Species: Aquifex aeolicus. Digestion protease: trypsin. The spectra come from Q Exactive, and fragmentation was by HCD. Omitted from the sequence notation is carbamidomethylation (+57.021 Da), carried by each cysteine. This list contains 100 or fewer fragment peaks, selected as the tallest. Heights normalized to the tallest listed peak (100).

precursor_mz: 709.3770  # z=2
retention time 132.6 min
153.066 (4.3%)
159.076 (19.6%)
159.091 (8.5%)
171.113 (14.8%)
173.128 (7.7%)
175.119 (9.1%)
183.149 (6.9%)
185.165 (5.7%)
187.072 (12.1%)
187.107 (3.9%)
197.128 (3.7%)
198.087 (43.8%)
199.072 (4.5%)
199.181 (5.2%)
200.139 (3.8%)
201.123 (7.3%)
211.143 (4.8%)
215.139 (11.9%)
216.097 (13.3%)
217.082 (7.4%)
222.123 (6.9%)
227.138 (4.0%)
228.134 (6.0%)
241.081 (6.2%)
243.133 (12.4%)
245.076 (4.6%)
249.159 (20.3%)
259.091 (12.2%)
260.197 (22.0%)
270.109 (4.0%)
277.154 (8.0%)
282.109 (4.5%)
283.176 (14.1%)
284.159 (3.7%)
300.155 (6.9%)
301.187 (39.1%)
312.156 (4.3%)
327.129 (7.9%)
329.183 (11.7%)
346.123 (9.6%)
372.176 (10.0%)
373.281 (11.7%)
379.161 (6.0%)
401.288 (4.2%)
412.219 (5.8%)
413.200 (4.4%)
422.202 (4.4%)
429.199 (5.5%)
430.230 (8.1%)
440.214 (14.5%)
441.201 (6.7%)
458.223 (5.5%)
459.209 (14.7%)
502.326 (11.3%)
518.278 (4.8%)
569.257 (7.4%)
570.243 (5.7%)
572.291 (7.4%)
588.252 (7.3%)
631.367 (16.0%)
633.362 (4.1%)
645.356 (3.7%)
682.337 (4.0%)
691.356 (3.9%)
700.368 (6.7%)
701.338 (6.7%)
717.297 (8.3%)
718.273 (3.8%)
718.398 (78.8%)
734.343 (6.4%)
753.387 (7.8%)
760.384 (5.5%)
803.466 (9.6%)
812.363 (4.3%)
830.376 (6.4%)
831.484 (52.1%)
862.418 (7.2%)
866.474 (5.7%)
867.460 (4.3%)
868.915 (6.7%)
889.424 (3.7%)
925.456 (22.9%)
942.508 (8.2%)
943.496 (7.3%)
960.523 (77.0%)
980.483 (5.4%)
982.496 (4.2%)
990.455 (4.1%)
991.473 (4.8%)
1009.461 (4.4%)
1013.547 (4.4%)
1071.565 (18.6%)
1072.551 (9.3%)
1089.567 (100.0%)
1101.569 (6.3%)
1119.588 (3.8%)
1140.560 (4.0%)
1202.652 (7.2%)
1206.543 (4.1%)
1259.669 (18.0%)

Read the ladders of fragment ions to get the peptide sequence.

With m/z 709.3770 and charge 2+, the precursor has a neutral mass of 1416.739 Da.

y-ion ladder, read starting at the C-terminus, from H2O plus a proton (19.018):
y2 260.197: +241.179 = tentatively K + L/I, order unknown
y3 373.281: +113.084 = L/I
y4 502.326: +129.045 = E
y5 631.367: +129.041 = E
y6 718.398: +87.031 = S
y7 831.484: +113.086 = L/I
y8 960.523: +129.039 = E
y9 1089.567: +129.044 = E
y10 1202.652: +113.085 = L/I
y11 1259.669: +57.017 = G
What is left from the last y ion to MH+: 158.08 = tentatively A + S, or G + T, order unknown

b series from the N-terminal end, starting value H+ (1.007):
b2 159.076: +158.069 = tentatively A + S, or G + T, order unknown
b3 216.097: +57.021 = G
b4 329.183: +113.086 = L/I
b5 458.223: +129.040 = E

Reading, N- to C-terminus: <158.069>GLEELSEEL<241.179> (unresolved stretches are given as masses). Read L as L or I.

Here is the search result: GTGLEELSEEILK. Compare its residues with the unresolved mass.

GT weighs 158.069, for the gap of 158.069.
LK weighs 241.179, for the gap of 241.179.
The peptide's calculated mass is 1416.735 Da.

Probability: 99%
Fragment assignments:
1089.57,y9
718.40,y6
960.52,y8
831.48,y7
198.09,b3-H2O
301.19,a4
260.20,y2
159.08,b2
1071.57,y9-H2O
1259.67,y11
631.37,y5
171.11,internal GL
459.21,internal EELS
440.21,b5-H2O
216.10,b3
243.13,internal LE
259.09,internal EE
215.14,internal LE-CO
329.18,b4
373.28,y3
502.33,y4
372.18,internal LEE
346.12,internal SEE
1072.55,y9-NH3
942.51,y8-H2O
430.23,a5
173.13,internal LS-CO
217.08,internal SE
569.26,b6-H2O
201.12,internal LS
943.50,y8-NH3
1202.65,y10
300.16,internal GLE
700.37,prec-H2O 2+
241.08,internal EE-H2O
429.20,internal GLEE
458.22,b5
199.07,internal SE-H2O
682.34,b7-H2O